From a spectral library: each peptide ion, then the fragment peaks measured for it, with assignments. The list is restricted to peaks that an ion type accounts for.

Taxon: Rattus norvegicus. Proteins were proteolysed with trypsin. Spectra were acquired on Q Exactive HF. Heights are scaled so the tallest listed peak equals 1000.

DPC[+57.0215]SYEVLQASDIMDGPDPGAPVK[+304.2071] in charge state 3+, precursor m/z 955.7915
136.076 <67> "imm. Y"
155.081 <86> "int. GP"
213.087 <59> "b2+"
226.119 <133> "int. PGA"
258.090 <54> "int. PC[+57.0215]"
270.109 <56> "int. DGP"
305.215 <66> "cleaved tag"
385.136 <32> "int. DGPD"
451.320 <344> "y1+"
550.388 <85> "y2+"
605.203 <42> "b5-H2O+"
637.229 <49> "int. PC[+57.0215]SYE"
647.441 <1000> "y3+"
718.479 <74> "y4+"
736.298 <44> "int. PC[+57.0215]SYEV"
752.256 <173> "b6+"
775.500 <59> "y5+"
851.324 <225> "b7+"
872.553 <355> "y6+"
964.409 <123> "b8+"
1092.466 <52> "b9+"
1141.654 <42> "y9+"
1163.505 <56> "b10+"
Confidence: 99%

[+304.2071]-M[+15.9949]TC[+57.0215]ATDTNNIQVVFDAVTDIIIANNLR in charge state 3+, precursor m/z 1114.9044
175.119 <61> "y1+"
200.139 <64> "int. NI-CO"
228.134 <72> "int. NI"
452.249 <55> "b1+"
516.289 <112> "y4+"
587.326 <235> "y5+"
700.410 <266> "y6+"
784.365 <223> "b4+"
813.495 <225> "y7+"
885.412 <244> "b5+"
926.578 <245> "y8+"
936.441 <57> "b6-CH4SO+"
1000.440 <238> "b6+"
1041.606 <214> "y9+"
1083.476 <55> "b7-H2O+"
1101.488 <257> "b7+"
1142.653 <501> "y10+"
1197.519 <90> "b8-H2O+"
1215.532 <123> "b8+"
1241.722 <242> "y11+"
1265.575 <69> "b9-CH4SO+"
1312.550 <225> "b9-NH3+"
1312.759 <243> "y12+"
1329.573 <742> "b9+"
1378.660 <100> "b10-CH4SO+"
1425.643 <260> "b10-NH3+"
1427.786 <236> "y13+"
1442.658 <1000> "b10+"
1553.690 <156> "b11-NH3+"
1570.716 <143> "b11+"
1574.855 <396> "y14+"
1652.760 <128> "b12-NH3+"
1669.785 <340> "b12+"
1673.923 <260> "y15+"
1772.993 <100> "y16+"
1901.051 <62> "y17+"
Confidence: 99%

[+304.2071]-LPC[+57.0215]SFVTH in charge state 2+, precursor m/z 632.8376
110.071 <597> "imm. H"
120.081 <493> "imm. F"
156.077 <936> "y1+"
239.114 <185> "y2-H2O+"
257.125 <431> "y2+"
258.089 <90> "int. PC[+57.0215]"
305.215 <183> "cleaved tag"
345.123 <60> "int. PC[+57.0215]S"
356.193 <51> "y3+"
390.304 <200> "a1+"
418.299 <1000> "b1+"
675.383 <44> "b3+"
744.404 <54> "b4-H2O+"
762.415 <95> "b4+"
909.483 <49> "b5+"
Confidence: 99%

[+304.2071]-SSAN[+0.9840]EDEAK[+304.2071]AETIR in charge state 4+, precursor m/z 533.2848
175.119 <529> "y1+"
305.214 <888> "cleaved tag"
389.251 <249> "y3+"
392.246 <318> "b1+"
461.268 <433> "b2-H2O+"
479.279 <530> "b2+"
518.293 <235> "y4+"
522.320 <211> "a3+"
550.316 <638> "b3+"
589.330 <600> "y5+"
665.342 <1000> "b4+"
794.386 <224> "b5+"
909.411 <327> "b6+"
1021.633 <467> "y6+"
1092.669 <592> "y7+"
1221.713 <366> "y8+"
1336.741 <428> "y9+"
Confidence: 99%

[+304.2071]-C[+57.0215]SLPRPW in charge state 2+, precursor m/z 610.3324
112.087 <29> "imm. R-NH3"
302.150 <306> "y2+"
441.224 <35> "y3-NH3+"
465.245 <49> "b1+"
538.277 <70> "y4-NH3+"
552.277 <110> "b2+"
555.304 <90> "y4+"
637.367 <66> "a3+"
665.361 <163> "b3+"
668.388 <32> "y5+"
755.420 <71> "y6+"
890.520 <48> "a5+"
901.489 <79> "b5-NH3+"
918.515 <128> "b5+"
1219.657 <1000> "prec+"
Confidence: 95%

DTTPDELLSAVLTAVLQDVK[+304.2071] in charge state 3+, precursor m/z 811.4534
199.071 <158> "b2-H2O+"
213.087 <68> "int. PD"
217.082 <72> "b2+"
242.150 <108> "int. LQ"
244.093 <78> "int. QD"
300.119 <271> "b3-H2O+"
305.215 <80> "cleaved tag"
342.129 <175> "int. PDE"
357.178 <81> "int. LQD"
451.320 <1000> "y1+"
455.214 <167> "int. PDEL"
550.389 <607> "y2+"
568.298 <147> "int. PDELL"
665.416 <742> "y3+"
775.464 <163> "y4-H2O+"
776.448 <241> "y4-NH3+"
793.474 <568> "y4+"
906.558 <411> "y5+"
1005.627 <116> "y6+"
1025.481 <121> "b10-H2O+"
1043.489 <87> "b10+"
1142.559 <115> "b11+"
1177.717 <77> "y8+"
Confidence: 99%